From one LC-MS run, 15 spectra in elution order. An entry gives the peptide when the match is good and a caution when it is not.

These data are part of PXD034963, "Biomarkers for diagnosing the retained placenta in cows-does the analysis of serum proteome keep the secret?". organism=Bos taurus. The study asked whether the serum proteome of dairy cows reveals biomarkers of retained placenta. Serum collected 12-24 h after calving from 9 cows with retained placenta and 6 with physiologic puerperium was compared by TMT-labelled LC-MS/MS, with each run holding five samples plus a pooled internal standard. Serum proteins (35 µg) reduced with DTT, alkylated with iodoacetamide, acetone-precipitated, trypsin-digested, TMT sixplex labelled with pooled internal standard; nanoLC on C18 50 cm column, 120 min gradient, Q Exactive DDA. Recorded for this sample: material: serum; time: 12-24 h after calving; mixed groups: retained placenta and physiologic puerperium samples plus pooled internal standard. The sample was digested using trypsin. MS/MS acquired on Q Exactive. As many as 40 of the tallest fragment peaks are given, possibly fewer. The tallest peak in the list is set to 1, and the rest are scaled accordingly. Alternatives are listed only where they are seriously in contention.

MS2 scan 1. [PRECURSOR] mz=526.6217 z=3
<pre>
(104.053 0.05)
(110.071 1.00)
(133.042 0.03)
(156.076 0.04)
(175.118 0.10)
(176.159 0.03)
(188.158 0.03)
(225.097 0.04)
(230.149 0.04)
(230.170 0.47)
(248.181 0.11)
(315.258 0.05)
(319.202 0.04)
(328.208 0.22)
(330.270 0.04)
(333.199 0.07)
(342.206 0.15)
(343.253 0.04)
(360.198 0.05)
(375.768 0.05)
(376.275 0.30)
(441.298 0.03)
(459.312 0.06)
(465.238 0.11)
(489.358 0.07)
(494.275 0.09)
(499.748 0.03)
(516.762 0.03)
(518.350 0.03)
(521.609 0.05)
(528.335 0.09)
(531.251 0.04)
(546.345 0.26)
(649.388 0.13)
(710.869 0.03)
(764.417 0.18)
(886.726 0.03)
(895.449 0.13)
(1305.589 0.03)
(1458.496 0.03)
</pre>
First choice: K(+229.16)TSHMDC(+57.02)IK(+229.16) [low, 60%]; else (+229.16)-KTSHMDC(+57.02)IK(+229.16) [low, 40%]
The fragments leave the site open.
From protein: Serotransferrin (TF, Q29443)
Peak identities, assuming the first:
110.071	immonium H
230.170	intact tag
376.275	y1
546.345	b3
764.417	y4
342.206	b4++
895.449	y5
649.388	y3
465.238	b6++
528.335	b3-H2O
489.358	y2
333.199	b4-H2O++
459.312	b2
104.053	immonium M
330.270	a1
225.097	int. SH
518.350	a3
133.042	immonium C(cam)
441.298	b2-H2O
516.762	y6++

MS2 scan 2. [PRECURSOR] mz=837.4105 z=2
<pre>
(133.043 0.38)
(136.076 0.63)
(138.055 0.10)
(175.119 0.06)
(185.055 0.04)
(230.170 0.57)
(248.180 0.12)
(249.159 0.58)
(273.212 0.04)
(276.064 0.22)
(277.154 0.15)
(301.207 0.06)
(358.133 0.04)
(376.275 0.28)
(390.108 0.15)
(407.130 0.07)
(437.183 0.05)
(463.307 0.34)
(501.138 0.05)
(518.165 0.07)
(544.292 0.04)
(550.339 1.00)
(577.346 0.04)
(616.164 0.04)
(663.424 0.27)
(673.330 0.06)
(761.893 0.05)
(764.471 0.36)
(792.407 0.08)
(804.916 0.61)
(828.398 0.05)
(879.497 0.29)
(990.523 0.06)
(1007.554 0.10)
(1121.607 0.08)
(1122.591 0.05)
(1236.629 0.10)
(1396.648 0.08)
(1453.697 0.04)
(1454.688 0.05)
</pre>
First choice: (+229.16)-ANEEFM(+15.99)ESNK(+229.16) at M+1 [very low, 35%]; else something unlisted [medium, 65%]
Peak identities:
804.916	p-CH4SO++
230.170	intact tag
376.275	y1
673.330	b4
301.207	b1
828.398	p-NH3++
544.292	b3
577.346	y3
273.212	a1

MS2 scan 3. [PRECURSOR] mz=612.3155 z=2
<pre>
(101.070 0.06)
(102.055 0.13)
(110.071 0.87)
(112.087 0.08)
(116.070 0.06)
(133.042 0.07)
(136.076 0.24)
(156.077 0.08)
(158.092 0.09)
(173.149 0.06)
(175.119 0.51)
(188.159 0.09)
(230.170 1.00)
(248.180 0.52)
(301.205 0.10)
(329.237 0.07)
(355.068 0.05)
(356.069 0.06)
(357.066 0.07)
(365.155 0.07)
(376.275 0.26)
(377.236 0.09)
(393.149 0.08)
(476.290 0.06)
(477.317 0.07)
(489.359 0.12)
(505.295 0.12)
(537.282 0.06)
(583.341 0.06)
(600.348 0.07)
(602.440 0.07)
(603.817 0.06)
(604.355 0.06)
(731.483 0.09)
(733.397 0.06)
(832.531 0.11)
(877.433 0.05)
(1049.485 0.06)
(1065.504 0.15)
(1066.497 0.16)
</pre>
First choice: (+229.16)-FQVENSN(+0.98)R [fairly high, 95%]
Precursor mass error: +1.6 ppm; Matched intensity: 37%; From protein: Alpha-2-macroglobulin (A2M, Q7SIH1); Residues the ladder does not order: N5-N7
Peak identities:
230.170	intact tag
175.119	y1
102.055	immonium E
505.295	b2
158.092	y1-NH3
377.236	b1
112.087	immonium R-NH3
1049.485	b7
733.397	b4
101.070	immonium Q
604.355	b3

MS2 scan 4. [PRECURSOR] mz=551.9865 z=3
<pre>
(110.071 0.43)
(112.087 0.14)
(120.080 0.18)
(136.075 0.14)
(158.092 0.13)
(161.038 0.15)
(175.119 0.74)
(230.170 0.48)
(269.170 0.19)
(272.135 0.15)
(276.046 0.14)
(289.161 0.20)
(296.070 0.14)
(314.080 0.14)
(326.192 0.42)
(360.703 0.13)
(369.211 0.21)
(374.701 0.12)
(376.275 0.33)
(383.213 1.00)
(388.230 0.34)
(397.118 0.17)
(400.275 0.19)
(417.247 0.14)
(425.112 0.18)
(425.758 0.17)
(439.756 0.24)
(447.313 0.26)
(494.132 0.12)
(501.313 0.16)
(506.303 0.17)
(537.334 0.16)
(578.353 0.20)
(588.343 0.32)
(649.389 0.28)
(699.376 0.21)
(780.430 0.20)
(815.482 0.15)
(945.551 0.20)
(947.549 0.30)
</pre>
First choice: (+229.16)-SPAQQPGPEK(+229.16)R at M+1 [very low, 30%]; else (+229.16)-VARPGAERAGRER [very low, 15%]; else something unlisted [low, 55%]
The evidence is split between these peptides.
Peak identities, assuming the first:
175.119	y1
230.170	intact tag
815.482	y5
112.087	immonium R-NH3
158.092	y1-NH3

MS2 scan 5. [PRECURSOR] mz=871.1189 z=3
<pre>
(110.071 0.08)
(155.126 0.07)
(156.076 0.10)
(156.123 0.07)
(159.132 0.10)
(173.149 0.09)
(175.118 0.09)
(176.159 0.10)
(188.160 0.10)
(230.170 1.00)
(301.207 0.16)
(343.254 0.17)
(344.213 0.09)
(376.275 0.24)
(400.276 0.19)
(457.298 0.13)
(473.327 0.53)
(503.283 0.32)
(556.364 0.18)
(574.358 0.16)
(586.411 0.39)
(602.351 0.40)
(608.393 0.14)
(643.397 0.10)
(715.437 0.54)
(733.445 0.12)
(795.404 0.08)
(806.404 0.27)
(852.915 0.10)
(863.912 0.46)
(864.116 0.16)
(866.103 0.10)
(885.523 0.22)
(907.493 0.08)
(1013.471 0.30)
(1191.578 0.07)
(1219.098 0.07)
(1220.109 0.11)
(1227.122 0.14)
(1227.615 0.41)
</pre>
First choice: (+229.16)-NEC(+57.02)FLSHK(+229.16)DDSPDLPK(+229.16) + a sodium ion in place of a proton (+21.982 Da) (site open) [low, 40%]; else something unlisted [low, 60%]
Peak identities:
230.170	intact tag
473.327	y2
863.912	b10++
586.411	y3
1013.471	b13++
806.404	b9++
376.275	y1
885.523	y6
344.213	b1
907.493	y12-H2O++
110.071	immonium H

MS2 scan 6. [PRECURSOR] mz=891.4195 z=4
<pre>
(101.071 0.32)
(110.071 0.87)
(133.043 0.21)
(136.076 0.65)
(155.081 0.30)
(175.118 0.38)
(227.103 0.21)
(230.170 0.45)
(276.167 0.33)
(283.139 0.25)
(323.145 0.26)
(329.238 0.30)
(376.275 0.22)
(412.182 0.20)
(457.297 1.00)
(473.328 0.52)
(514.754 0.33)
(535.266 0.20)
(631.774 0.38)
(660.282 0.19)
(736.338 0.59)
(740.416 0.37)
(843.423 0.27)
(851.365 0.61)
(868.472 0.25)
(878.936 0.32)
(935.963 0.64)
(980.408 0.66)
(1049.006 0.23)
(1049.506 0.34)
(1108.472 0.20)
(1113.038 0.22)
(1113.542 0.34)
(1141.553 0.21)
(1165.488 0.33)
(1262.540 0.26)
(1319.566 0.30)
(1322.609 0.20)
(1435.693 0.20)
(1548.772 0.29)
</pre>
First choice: (+229.16)-VQPGEQC(+57.02)MYILHANP(+15.99)EQGPGQEDSNC(+57.02)VTR at M+3 [medium, 75%]; else (+229.16)-VQPGEQC(+57.02)MYILHANPEQGP(+15.99)GQEDSNC(+57.02)VTR at M+3 [very low, 10%]
The fragments leave the site open.
From protein: ferroxidase (CP, A0A3Q1NJB1)
Peak identities, assuming the first:
457.297	b2
110.071	immonium H
980.408	y8
136.076	immonium Y
935.963	b14++
851.365	y7
736.338	y6
230.170	intact tag
631.774	y11++
175.118	y1
740.416	b5
276.167	y2
1165.488	y10
101.071	immonium Q
878.936	b13++
329.238	b1
155.081	int. PG
1319.566	y12
1548.772	b11
843.423	b12++
1262.540	y11
323.145	int. HAN
283.139	int. QPG
868.472	b6
133.043	immonium C(cam)
535.266	y4
1435.693	b10
1108.472	y9
412.182	int. QPGE
1322.609	b9
660.282	y12++

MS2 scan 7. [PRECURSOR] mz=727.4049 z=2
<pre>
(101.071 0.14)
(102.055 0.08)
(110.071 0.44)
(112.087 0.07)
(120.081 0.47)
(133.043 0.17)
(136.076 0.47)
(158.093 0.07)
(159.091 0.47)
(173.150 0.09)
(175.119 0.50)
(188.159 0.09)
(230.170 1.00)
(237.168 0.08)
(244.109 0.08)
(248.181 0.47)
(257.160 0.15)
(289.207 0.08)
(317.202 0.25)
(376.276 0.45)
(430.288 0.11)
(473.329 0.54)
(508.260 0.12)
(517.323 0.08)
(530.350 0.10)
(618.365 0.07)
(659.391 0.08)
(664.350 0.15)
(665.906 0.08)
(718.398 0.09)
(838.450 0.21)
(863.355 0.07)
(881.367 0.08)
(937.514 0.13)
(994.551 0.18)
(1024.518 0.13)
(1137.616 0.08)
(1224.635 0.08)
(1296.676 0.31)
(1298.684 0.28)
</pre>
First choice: (+229.16)-SLSSEMDVK(+229.16) [low, 40%]; else something unlisted [low, 60%]
Peak identities:
230.170	intact tag
376.276	y1
317.202	b1
1024.518	y7
430.288	b2
718.398	p-H2O++
289.207	a1
1137.616	y8
102.055	immonium E
517.323	b3

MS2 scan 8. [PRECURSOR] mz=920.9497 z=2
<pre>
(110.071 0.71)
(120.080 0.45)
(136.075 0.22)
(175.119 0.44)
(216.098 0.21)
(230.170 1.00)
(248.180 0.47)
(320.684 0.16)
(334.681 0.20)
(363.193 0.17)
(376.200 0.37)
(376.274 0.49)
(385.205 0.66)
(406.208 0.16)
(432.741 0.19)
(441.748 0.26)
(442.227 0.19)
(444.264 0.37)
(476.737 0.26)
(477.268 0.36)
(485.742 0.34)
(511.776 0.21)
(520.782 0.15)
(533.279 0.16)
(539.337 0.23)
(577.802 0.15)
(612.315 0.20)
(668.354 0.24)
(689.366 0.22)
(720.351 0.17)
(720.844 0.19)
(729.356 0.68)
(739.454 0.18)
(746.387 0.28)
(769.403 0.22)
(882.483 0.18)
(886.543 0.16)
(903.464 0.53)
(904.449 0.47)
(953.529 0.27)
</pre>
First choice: (+229.16)-VDSHTLASSNTDFAF [high, 99%]
Precursor mass error: +0.4 ppm; Matched intensity: 43%; Residues the ladder does not order: V1-D2, S3-H4, S9-D12, F13-F15
Peak identities:
230.170	intact tag
110.071	immonium H
729.356	b12++
120.080	immonium F
444.264	b2
477.268	b7++
953.529	b7
668.354	b4
769.403	b5
511.776	b8-H2O++
612.315	b10-H2O++
720.844	b12-NH3++
882.483	b6
720.351	b12-H2O++
520.782	b8++

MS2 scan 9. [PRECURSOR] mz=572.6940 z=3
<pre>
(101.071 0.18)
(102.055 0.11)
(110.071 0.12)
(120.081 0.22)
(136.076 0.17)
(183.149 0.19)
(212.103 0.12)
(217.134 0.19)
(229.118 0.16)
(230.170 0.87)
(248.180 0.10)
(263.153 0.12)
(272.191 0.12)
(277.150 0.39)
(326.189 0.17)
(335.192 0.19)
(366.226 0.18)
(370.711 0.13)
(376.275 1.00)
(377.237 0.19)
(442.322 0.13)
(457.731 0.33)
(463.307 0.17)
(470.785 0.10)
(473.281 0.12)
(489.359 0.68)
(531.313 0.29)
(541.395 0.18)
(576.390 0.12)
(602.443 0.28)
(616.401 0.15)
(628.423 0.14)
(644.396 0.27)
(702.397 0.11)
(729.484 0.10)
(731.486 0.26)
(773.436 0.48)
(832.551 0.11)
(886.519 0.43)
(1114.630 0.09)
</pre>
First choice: (+229.16)-K(+229.16)LEIEIEARR at M+1 [low, 40%]; else (+229.16)-IVMRRDQVLK(+229.16) [very low, 5%]; else something unlisted [low, 55%]
The evidence is split between these peptides.
Peak identities, assuming the first:
230.170	intact tag
773.436	y6
886.519	y7
644.396	y5
463.307	b4-NH3++
102.055	immonium E

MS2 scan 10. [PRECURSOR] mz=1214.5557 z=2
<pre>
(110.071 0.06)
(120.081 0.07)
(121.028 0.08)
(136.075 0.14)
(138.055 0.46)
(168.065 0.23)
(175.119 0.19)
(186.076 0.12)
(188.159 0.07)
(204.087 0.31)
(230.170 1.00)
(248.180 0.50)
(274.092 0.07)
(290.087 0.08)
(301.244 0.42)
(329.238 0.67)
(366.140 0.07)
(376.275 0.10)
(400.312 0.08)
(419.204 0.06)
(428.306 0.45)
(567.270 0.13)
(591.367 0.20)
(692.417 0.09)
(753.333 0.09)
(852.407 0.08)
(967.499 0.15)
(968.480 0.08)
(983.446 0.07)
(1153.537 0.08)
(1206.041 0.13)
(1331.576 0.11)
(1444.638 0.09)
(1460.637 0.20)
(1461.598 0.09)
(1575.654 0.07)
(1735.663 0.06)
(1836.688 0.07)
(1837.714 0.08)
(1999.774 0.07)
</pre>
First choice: (+229.16)-VVYTC(+57.02)DEGYQMVGEMNFR at M+1 [high, 99%]
Matched intensity: 62%; From protein: Complement factor H (CFH, Q28085); Residues the ladder does not order: Y9-Q10, G13-E14, M15-F17
Peak identities:
230.170	intact tag
329.238	b1
428.306	b2
301.244	a1
591.367	b3
1460.637	y12
175.119	y1
136.075	immonium Y
567.270	y4
1331.576	y11
692.417	b4
753.333	y6
1444.638	b10
400.312	a2
852.407	y7
1153.537	b8
983.446	y8
1575.654	y13
1999.774	y16
120.081	immonium F
1735.663	y14
419.204	y3-NH3

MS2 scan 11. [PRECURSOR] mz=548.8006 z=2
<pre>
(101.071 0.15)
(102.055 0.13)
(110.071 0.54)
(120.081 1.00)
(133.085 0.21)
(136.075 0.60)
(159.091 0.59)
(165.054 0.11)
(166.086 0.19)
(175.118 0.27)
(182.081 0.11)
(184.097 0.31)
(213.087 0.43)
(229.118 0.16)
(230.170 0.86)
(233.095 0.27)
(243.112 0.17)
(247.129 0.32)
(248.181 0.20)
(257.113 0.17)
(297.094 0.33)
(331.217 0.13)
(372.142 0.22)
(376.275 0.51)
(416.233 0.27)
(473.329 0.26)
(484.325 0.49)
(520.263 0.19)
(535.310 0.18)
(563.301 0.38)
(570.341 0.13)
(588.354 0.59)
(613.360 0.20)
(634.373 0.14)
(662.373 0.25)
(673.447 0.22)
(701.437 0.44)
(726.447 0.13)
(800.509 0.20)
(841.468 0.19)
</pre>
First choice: (+229.16)-TLGSIVM(+15.99)M [medium, 70%]; else (+229.16)-TLGSIVMM(+15.99) [very low, 25%]
The fragments leave the site open.
From protein: Complement factor H (CFH, Q28085)
Peak identities, assuming the first:
230.170	intact tag
588.354	b4
701.437	b5
297.094	y2
233.095	y2-CH4SO
473.329	a3
673.447	a5
800.509	b6
331.217	b1
570.341	b4-H2O

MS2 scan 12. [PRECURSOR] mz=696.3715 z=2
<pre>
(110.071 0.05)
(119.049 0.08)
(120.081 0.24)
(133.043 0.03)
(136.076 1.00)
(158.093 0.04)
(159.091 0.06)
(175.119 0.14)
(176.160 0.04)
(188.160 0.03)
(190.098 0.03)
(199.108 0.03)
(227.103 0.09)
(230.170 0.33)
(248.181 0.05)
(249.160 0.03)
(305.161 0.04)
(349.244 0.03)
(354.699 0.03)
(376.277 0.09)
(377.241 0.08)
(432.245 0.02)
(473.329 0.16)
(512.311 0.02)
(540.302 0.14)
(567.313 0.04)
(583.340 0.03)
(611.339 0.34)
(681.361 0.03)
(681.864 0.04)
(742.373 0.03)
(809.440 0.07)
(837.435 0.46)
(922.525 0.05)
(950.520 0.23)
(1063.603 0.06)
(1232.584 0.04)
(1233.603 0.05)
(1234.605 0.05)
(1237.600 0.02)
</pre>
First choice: no confident match

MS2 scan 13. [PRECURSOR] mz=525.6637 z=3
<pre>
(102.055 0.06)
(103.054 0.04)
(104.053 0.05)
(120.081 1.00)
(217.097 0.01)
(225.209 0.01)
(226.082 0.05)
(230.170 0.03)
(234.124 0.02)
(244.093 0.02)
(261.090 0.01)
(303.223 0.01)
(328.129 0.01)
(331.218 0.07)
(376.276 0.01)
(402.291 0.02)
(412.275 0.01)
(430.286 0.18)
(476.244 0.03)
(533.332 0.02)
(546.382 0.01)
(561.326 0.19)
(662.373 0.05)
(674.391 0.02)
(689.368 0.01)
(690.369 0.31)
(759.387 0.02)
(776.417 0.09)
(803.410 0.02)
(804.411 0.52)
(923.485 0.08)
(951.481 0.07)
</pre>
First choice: (+229.16)-TLTEILEGLK(+229.16) [low, 55%]; else something unlisted [low, 45%]
Peak identities:
331.218	b1
102.055	immonium E
230.170	intact tag
674.391	b4
376.276	y1
303.223	a1
546.382	y3

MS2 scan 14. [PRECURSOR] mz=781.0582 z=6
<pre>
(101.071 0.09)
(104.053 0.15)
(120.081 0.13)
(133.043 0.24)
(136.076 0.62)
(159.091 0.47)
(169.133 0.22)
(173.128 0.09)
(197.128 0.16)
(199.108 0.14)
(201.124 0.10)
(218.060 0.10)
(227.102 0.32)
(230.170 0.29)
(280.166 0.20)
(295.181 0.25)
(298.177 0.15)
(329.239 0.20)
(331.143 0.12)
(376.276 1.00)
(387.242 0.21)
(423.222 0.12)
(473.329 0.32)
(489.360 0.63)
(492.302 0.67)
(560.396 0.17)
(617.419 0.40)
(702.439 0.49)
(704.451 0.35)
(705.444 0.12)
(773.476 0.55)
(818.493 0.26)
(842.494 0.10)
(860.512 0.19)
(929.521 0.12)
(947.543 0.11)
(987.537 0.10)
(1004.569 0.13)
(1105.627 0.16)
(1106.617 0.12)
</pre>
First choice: (+229.16)-SPFLVEQFQEYFLGGLEDMAFWSTN(+0.98)IYHLTSYM(+15.99)LK(+229.16) at M+1 [very low, 30%]; else (+229.16)-SPFLVEQFQEYFLGGLEDMAFWSTNIYHLTSYM(+15.99)LK(+229.16) at M+2 [very low, 10%]; else (+229.16)-SPFLVEQFQ(+0.98)EYFLGGLEDMAFWSTNIYHLTSYM(+15.99)LK(+229.16) at M+1 [very low, 10%]; else (+229.16)-SPFLVEQ(+0.98)FQEYFLGGLEDMAFWSTNIYHLTSYM(+15.99)LK(+229.16) at M+1 [very low, 5%]; else something unlisted [low, 45%]
Either deamidation, or the instrument picked a heavier isotope.
Peak identities, assuming the first:
376.276	y1
489.360	y2
136.076	immonium Y
773.476	b5
159.091	immonium W
230.170	intact tag
104.053	immonium M
120.081	immonium F
987.537	y6
101.071	immonium Q

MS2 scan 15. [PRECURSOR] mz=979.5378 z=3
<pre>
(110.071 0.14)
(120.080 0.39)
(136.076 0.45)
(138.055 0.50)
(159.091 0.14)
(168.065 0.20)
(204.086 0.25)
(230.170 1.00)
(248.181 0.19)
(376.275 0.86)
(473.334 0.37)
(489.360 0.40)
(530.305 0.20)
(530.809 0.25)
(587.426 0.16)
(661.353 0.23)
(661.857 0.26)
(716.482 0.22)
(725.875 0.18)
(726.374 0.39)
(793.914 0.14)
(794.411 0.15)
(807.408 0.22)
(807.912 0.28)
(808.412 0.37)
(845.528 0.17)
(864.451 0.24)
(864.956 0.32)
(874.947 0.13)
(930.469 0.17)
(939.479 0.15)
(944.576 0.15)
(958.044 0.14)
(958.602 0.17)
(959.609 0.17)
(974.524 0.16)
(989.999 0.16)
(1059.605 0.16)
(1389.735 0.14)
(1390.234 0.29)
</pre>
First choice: none found